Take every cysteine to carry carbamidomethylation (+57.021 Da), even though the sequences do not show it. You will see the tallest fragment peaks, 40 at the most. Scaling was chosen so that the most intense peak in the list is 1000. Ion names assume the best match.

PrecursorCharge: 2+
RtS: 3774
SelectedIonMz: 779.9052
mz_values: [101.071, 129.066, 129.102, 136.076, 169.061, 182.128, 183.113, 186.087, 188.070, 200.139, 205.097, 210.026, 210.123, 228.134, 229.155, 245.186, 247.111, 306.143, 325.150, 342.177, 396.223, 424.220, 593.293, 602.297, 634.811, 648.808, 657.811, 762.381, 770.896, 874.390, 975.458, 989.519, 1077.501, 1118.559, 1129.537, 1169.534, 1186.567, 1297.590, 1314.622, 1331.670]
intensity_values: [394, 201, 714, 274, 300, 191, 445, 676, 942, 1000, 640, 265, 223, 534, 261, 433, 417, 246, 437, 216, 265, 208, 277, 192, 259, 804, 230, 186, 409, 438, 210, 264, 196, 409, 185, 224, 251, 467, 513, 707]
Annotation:
m/z 245.186: y2 +IL
m/z 762.381: y7
m/z 989.519: y9 +AR
m/z 1118.559: y10 +E
m/z 1331.670: y12 +NV
m/z 228.134: b2 +QV
m/z 342.177: b3 +N
m/z 1129.537: b10
m/z 1186.567: b11 +G
m/z 1314.622: b12 +Q
m/z 657.811: b12^2
m/z 210.123: b2-H2O
m/z 325.150: b3-NH3
m/z 424.220: b4-NH3
m/z 1169.534: b11-NH3
m/z 1297.590: b12-NH3
m/z 648.808: b12-H2O^2
m/z 101.071: a1
m/z 200.139: a2
m/z 770.896: precursor-H2O^2
m/z 129.066: internal AG
m/z 186.087: internal GQ
First choice: QVNVEARCTAGQIL
Match confidence: high, 99%
Mods: only the fixed ones | Molecular formula: C64H111N21O22S | Precursor error: +1.6 ppm | Explained intensity: 58% | Backbone bonds with an ion: 8 of 13 | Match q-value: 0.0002 | Protein match: Serine/threonine-protein kinase DCLK2 (DCLK2, Q8N568) | Location: 633-646 | Taxon: Homo sapiens | Measured neutral mass: 1557.796 Da

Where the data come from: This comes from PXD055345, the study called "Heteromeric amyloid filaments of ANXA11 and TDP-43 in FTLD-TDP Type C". The sample is from Homo sapiens. Recorded for this sample: material: prefrontal cortex, sarkosyl-insoluble filament extract; clinical group: FTLD-TDP type C; extract: sarkosyl-insoluble, chymotrypsin digest; fraction: 2. Digest: chymotrypsin. Instrument: Q Exactive Plus, HCD.